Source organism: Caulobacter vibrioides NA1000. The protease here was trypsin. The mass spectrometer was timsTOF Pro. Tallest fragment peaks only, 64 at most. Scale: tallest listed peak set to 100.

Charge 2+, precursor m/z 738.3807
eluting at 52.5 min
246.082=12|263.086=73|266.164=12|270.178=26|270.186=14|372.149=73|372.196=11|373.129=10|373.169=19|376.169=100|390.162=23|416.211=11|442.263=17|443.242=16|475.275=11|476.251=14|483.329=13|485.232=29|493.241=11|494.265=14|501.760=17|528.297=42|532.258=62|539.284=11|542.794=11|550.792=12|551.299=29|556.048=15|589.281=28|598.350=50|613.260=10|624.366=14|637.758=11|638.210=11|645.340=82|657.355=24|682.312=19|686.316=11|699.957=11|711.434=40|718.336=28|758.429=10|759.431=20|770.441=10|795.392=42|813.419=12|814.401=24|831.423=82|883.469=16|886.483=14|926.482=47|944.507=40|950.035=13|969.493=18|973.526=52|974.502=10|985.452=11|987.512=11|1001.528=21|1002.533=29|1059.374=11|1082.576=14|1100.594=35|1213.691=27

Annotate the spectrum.
263.086 = y2; 270.178 = int. IGV; 372.149 = b4-H2O; 373.129 = b4-NH3; 376.169 = y3; 390.162 = b4; 416.211 = int. SQSI; 442.263 = int. ISQI; 485.232 = b5-H2O; 532.258 = y5; 645.340 = y6; 718.336 = b7; 758.429 = y7; 813.419 = b8-H2O; 814.401 = b8-NH3; 831.423 = b8; 886.483 = y8; 926.482 = b9-H2O; 944.507 = b9; 973.526 = y9; 1001.528 = b10; 1082.576 = b11-H2O; 1100.594 = b11; 1213.691 = b12

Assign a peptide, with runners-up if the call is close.
SSQSISQIIGVIDE
Reliability: 0.99

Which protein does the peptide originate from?
Methyl-accepting chemotaxis protein (CCNA_00348, A0A0H3C535), residues 433 to 446.

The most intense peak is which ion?
The ion observed at m/z 376.169 is y3. It represents the last 3 residues (IDE), charge 1+.

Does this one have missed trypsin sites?
There are none.